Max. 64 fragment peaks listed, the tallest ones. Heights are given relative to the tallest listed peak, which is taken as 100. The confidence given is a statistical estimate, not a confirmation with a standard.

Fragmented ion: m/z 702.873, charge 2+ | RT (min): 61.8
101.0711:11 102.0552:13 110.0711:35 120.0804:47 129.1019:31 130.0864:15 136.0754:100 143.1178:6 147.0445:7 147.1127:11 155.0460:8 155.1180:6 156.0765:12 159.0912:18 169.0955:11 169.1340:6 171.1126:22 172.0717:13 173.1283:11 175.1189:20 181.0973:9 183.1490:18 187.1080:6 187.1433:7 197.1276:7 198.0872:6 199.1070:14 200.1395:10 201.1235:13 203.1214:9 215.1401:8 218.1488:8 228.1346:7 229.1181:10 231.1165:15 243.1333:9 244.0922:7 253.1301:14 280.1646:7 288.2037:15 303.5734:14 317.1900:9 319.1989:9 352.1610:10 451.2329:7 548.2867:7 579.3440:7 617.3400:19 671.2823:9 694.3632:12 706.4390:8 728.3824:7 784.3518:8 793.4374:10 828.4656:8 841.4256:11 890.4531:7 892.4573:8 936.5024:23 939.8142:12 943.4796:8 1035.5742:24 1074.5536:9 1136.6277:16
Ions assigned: immonium F (120.08); y1-H2O (129.10); y9 (1035.57); y8 (936.50); y11++ (617.34); y10 (1136.63); y1-NH3 (130.09); y2-NH3 (201.12); b2 (172.07); y6 (694.36); y1 (147.11); b4-H2O (352.16); y2-H2O (200.14); y7 (793.44); y3 (319.20); y2 (218.15); b2-NH3 (155.05); y5 (579.34); b5-H2O (451.23)
Assignment: GNPTVE[Methyl]VDLFTAK 90%
Modified residues: methylation on E6 | Elemental formula: C63H101N15O21 | Calculated monoisotopic mass: 1403.7296 Da | Cleavages seen: 10 of 12

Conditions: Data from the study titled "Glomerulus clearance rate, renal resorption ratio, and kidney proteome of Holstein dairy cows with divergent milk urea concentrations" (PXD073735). The sample is from Bos taurus. The peptides come from proteins digested with trypsin. MS/MS acquired on Q Exactive HF.